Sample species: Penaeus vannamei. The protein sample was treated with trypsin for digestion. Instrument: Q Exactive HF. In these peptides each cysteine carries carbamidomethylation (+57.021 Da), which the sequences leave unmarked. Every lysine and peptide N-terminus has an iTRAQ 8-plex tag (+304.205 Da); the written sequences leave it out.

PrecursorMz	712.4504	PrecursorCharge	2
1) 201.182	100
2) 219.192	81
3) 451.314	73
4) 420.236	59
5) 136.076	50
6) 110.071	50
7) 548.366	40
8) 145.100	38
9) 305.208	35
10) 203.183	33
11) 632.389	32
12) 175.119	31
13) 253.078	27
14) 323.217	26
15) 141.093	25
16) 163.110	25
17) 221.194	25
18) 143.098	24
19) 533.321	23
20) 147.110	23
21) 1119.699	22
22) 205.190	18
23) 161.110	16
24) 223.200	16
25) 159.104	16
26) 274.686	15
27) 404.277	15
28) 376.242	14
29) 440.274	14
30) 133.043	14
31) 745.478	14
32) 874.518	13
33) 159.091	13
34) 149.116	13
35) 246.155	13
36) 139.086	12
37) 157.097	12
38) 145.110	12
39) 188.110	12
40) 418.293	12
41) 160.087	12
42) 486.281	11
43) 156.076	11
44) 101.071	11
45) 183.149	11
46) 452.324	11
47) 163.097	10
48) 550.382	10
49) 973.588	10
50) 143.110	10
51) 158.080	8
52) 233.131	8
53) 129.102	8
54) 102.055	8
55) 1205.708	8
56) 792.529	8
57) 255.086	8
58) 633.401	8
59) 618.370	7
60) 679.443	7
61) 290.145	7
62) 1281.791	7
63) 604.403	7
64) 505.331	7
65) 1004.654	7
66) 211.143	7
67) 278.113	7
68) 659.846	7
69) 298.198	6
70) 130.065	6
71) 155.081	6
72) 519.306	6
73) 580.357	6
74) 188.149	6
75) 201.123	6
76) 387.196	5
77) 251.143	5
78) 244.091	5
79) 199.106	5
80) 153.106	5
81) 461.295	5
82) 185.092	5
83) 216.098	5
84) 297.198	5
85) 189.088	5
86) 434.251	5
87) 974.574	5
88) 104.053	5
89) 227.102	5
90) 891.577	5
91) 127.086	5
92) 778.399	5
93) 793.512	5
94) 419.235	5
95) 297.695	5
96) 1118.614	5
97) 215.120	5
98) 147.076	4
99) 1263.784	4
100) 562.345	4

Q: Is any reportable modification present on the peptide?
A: None to report.

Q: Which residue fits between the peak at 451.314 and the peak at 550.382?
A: The difference is 99.068, which corresponds to valine (V), residue mass 99.068.

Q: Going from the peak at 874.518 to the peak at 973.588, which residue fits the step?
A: The gap equals 99.070 and corresponds to valine (V), which has a residue mass of 99.068.

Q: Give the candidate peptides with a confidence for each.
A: DLVIEVK
Conf.: 0.95

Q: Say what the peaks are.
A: {"imm E": 102.055, "b(1)": 420.236, "y(1)": 451.314, "a(2)": 505.331, "b(2)": 533.321, "y(2)": 550.382, "a(3)": 604.403, "b(3)": 632.389, "b(4)": 745.478, "y(4)": 792.529, "b(5)": 874.518, "y(5)": 891.577, "b(6)": 973.588, "y(6)": 1004.654}